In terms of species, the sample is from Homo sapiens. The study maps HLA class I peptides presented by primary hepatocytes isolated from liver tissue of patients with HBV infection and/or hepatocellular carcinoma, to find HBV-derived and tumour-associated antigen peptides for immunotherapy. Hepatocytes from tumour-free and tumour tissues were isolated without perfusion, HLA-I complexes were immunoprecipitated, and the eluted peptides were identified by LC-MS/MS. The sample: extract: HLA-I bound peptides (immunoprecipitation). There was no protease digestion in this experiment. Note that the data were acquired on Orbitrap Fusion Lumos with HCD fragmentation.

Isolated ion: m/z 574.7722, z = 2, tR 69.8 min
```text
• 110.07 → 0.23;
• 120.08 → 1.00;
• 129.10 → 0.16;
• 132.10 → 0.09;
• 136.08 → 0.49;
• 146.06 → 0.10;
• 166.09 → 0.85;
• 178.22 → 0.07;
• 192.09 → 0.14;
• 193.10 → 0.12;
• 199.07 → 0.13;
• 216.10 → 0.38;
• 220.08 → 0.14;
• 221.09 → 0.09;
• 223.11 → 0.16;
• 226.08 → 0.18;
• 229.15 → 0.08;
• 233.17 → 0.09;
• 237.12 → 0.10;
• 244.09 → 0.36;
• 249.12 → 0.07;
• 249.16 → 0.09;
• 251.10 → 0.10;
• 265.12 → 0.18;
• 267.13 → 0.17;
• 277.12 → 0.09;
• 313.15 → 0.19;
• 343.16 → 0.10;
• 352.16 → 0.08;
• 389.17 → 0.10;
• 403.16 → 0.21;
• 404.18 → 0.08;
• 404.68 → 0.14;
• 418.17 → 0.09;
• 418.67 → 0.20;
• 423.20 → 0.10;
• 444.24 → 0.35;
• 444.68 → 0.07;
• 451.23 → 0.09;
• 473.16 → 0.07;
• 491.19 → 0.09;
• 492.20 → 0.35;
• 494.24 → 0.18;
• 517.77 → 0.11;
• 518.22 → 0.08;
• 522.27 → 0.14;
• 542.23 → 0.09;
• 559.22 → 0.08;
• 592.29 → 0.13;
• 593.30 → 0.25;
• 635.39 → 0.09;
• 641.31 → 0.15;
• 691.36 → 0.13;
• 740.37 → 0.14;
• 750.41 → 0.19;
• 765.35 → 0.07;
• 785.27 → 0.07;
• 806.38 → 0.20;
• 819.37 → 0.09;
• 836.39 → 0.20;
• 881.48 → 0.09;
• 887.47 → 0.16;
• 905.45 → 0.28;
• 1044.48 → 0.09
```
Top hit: NEVDVHAAFF
Certainty: very high
Mods: none
Molecular formula: C53H73N13O16
Theoretical neutral mass: 1147.5298 Da
Bonds covered: 7 of 9
Organism: Homo sapiens
Measured neutral mass: 1147.530 Da
Order taken from the database: N1-E2, H6-A7
Matched peaks: 166.09 -> y1+, 313.15 -> y2+, 592.29 -> y5+, 691.36 -> y6+, 806.38 -> y7+, 905.45 -> y8+, 244.09 -> b2+, 343.16 -> b3+, 765.35 -> b7+, 836.39 -> b8+, 226.08 -> b2-H2O+, 819.37 -> b8-NH3+, 216.10 -> a2+, 352.16 -> int DVH, 423.20 -> int DVHA, 451.23 -> int VDVH, 110.07 -> H immonium, 120.08 -> F immonium